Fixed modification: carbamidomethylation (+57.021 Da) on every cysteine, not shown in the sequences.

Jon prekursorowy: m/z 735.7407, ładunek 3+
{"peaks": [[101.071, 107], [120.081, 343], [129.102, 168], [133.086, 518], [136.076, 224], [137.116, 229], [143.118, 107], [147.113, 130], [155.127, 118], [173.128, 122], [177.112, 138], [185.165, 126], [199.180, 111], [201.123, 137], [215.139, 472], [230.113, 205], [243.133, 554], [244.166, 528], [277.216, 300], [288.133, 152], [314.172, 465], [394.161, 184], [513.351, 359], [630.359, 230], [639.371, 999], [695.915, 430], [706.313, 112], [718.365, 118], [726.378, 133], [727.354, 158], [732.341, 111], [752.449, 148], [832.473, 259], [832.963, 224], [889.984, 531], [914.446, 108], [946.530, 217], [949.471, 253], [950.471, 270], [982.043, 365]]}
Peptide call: LEALDCILPPTRPTDKPLR
Match confidence: 0.90
Formula: C97H165N27O29S; Calculated mass: 2204.1987 Da; Share of listed intensity explained: 48%; Measured neutral mass: 2204.200 Da
Assigned peaks: a2 (215.139), b2 (243.133), b3 (314.172), y4 (513.351), y11-H2O++ (630.359), y11++ (639.371), y12++ (695.915), y13++ (752.449), y14++ (832.473), y15++ (889.984), y16++ (946.530), y17++ (982.043)

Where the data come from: The sample material stems from Homo sapiens. Fragmentation type: HCD.